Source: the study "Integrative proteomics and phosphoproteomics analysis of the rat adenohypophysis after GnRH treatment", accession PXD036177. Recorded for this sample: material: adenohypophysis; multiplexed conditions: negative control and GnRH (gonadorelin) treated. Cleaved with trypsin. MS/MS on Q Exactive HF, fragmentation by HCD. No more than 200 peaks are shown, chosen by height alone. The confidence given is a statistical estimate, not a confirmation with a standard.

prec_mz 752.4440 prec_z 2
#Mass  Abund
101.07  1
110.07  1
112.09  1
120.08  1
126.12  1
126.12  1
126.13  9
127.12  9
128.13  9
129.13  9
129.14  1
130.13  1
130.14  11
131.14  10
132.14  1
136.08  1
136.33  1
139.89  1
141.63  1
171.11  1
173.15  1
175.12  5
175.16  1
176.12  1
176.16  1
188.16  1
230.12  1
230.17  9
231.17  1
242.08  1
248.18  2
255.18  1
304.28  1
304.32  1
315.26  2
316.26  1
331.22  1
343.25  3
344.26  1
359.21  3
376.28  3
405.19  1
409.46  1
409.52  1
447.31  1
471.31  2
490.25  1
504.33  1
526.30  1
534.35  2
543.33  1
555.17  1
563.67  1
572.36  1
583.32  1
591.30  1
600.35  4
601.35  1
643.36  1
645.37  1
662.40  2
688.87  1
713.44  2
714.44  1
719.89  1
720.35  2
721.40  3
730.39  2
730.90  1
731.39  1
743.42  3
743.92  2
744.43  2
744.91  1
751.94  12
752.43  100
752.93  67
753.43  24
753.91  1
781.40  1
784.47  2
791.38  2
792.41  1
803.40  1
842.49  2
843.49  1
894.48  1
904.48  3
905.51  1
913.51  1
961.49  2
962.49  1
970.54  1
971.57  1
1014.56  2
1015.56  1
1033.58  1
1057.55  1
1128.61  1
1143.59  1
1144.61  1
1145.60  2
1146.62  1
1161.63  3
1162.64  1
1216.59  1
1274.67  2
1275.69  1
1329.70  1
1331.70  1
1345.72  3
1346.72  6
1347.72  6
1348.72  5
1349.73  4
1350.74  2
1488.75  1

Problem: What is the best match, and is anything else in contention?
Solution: {"[+229.1629]-IQELEQSAK[+229.1629]": "99%"}

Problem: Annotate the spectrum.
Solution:
376.28 → y1
447.31 → y2
534.35 → y3
662.40 → y4
1033.58 → y7
1161.63 → y8
343.25 → b1
471.31 → b2
600.35 → b3
713.44 → b4
842.49 → b5
970.54 → b6
1128.61 → b8
645.37 → y4-NH3
1144.61 → y8-NH3
315.26 → a1
572.36 → a3
101.07 → immonium Q
230.17 → whole tag
126.12 → tag reporter
126.12 → tag reporter
126.13 → tag reporter
127.12 → tag reporter
128.13 → tag reporter
129.13 → tag reporter
129.14 → tag reporter
130.13 → tag reporter
130.14 → tag reporter
131.14 → tag reporter
132.14 → tag reporter isotope
231.17 → whole tag isotope
316.26 → a1 isotope
344.26 → b1 isotope
601.35 → b3 isotope
843.49 → b5 isotope
1162.64 → y8 isotope
Probably co-isolated: [+229.1629]-EMTEALGPGTIR [z=2] - y1 175.12, b2 490.25, y5 543.33, b3 591.30, b4 720.35, y8 784.47, b5 791.38, y9 913.51, b7 961.49, y10 1014.56, y11 1145.60, b11 1329.70